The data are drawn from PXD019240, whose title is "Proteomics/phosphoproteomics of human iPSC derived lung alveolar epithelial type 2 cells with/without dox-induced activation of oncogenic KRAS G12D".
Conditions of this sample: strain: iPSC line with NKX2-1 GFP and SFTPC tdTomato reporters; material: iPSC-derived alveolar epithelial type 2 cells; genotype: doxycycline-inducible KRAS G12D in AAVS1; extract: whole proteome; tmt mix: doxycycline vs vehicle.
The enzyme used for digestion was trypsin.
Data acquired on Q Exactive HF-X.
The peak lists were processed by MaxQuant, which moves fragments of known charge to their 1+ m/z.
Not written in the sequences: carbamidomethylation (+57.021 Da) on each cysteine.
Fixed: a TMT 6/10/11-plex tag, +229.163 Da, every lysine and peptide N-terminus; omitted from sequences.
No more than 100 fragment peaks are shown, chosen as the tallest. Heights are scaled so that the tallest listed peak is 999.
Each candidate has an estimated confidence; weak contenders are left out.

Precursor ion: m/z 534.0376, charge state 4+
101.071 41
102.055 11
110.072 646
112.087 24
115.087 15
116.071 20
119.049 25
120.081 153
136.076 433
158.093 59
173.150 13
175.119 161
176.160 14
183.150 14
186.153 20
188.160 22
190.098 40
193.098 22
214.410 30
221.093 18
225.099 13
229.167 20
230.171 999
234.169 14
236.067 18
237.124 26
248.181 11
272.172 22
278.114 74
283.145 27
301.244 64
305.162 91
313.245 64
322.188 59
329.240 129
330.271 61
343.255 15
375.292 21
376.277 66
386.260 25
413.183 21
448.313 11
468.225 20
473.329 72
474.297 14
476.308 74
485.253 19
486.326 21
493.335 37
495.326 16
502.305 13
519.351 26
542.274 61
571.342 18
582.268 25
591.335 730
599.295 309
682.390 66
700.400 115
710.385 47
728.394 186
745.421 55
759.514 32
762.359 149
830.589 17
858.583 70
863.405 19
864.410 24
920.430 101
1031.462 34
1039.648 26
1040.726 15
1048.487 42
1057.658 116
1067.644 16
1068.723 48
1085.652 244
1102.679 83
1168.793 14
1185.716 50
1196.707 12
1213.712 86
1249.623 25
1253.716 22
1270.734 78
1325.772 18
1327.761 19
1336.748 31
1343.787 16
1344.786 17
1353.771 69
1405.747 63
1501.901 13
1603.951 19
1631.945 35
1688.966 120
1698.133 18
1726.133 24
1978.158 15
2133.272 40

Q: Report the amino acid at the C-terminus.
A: Arginine [R].

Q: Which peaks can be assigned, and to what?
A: 175.119 y1 +R, 322.188 y2 +F, 485.253 y3 +Y, 542.274 y4 +G, 599.295 y5 +G, 762.359 y6 +Y, 863.405 y7 +T, 920.430 y8 +G, 1048.487 y9 +Q, 1405.747 y10 +K, 329.240 b1 +V, 476.308 b2 +F, 591.335 b3 +D, 728.394 b4 +H, 1085.652 b5 +K, 1213.712 b6 +Q, 1270.734 b7 +G, 158.093 y1-17, 305.162 y2-17, 468.225 y3-17, 582.268 y5-17, 1031.462 y9-17, 710.385 b4-18, 1067.644 b5-18, 1253.716 b7-17, 1353.771 b8-18, 301.244 a1, 448.313 a2, 700.400 a4, 1057.658 a5, 1185.716 a6, 193.098 YG-28 internal, 221.093 YG internal, 278.114 YGG internal, 486.326 KQ internal, 495.326 HK internal, 101.071 imm(Q), 110.072 imm(H), 112.087 imm(R-17), 120.081 imm(F), 136.076 imm(Y), 230.171 whole tag

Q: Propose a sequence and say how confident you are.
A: VFDHKQGTYGGYFR, 99%